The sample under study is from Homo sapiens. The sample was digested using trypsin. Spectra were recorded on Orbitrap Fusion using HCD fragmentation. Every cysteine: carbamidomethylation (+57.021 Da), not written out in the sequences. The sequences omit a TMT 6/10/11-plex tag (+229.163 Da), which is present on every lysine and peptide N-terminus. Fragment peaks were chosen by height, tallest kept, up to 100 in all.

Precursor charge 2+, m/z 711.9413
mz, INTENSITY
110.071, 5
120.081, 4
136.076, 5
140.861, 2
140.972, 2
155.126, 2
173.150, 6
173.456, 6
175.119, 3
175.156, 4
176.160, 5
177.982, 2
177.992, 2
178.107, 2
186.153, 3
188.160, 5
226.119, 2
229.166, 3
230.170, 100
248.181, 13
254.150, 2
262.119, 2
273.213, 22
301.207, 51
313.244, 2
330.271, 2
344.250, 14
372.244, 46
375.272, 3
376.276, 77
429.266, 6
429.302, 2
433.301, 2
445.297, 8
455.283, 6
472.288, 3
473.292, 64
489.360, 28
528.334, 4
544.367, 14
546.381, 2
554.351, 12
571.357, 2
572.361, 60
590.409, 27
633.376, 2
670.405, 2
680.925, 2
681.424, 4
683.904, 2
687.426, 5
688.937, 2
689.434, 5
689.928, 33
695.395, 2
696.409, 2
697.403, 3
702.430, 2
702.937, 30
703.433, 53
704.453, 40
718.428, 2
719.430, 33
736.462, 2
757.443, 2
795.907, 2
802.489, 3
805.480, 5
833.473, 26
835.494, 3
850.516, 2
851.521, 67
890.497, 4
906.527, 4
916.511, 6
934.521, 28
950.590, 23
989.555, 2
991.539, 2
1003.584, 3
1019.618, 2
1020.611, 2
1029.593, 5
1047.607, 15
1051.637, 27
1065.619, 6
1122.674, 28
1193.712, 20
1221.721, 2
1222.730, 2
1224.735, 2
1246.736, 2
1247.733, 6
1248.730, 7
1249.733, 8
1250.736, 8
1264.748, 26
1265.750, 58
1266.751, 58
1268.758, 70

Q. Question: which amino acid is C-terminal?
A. Lysine, symbol K.

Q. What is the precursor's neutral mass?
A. By the relation M = (m/z − 1.00728) × 2, M is 1421.868 Da.

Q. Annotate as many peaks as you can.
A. {"376.28": "y1 +K", "489.36": "y2 +L", "590.41": "y3 +T", "704.45": "y4 +N", "851.52": "y5 +F", "950.59": "y6 +V", "1051.64": "y7 +T", "1122.67": "y8 +A", "301.21": "b1 +A", "372.24": "b2 +A", "473.29": "b3 +T", "572.36": "b4 +V", "719.43": "b5 +F", "833.47": "b6 +N", "934.52": "b7 +T", "1047.61": "b8 +L", "687.43": "y4-NH3", "455.28": "b3-H2O", "554.35": "b4-H2O", "916.51": "b7-H2O", "1029.59": "b8-H2O", "273.21": "a1", "344.25": "a2", "445.30": "a3", "544.37": "a4", "805.48": "a6", "906.53": "a7", "702.94": "precursor-H2O²⁺", "703.43": "precursor-NH3²⁺", "262.12": "internal-FN", "120.08": "F immonium", "230.17": "whole tag"}

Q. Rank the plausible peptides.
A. AATVFNTLK, 0.99